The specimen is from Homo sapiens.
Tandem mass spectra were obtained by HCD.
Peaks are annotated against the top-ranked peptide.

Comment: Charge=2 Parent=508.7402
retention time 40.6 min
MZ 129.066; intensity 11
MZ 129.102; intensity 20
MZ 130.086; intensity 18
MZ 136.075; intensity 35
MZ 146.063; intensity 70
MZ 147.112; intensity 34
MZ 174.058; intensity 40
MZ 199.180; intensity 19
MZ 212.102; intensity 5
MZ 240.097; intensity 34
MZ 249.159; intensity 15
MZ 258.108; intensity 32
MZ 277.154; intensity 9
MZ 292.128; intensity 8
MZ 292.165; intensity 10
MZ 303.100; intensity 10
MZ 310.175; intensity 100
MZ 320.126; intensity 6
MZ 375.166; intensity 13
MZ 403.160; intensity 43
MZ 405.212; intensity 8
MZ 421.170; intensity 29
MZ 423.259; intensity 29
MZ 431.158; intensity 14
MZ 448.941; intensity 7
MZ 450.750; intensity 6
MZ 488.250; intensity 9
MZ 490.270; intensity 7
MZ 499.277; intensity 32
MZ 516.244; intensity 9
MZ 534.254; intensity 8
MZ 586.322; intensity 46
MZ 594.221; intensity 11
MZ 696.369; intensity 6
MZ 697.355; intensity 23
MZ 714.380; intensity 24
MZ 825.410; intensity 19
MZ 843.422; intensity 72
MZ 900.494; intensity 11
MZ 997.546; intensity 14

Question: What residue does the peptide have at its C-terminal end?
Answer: Residue: lysine (K).

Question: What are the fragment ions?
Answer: y1-18 = 129.102, y1-17 = 130.086, Y immonium = 136.075, a1 = 146.063, y1 = 147.112, b1 = 174.058, EQ-18 internal = 240.097, YI-28 internal = 249.159, EQ internal = 258.108, YI internal = 277.154, QY internal = 292.128, y2-18 = 292.165, b2 = 303.100, y2 = 310.175, a3 = 403.160, QYI internal = 405.212, EQY internal = 421.170, y3 = 423.259, b3 = 431.158, EQYI internal = 534.254, y4 = 586.322, b4 = 594.221, y5-17 = 697.355, y5 = 714.380, y6-18 = 825.410, y6 = 843.422

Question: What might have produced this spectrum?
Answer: [Acetyl]-MEQYIYK 99%

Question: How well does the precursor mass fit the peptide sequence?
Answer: Calc. m/z 508.7415, error -2.6 ppm.

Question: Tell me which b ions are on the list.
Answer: b1, b2, b3 and b4.

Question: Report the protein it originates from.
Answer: Small ribosomal subunit protein uS2 (RPSA, P08865), residues 34 to 40.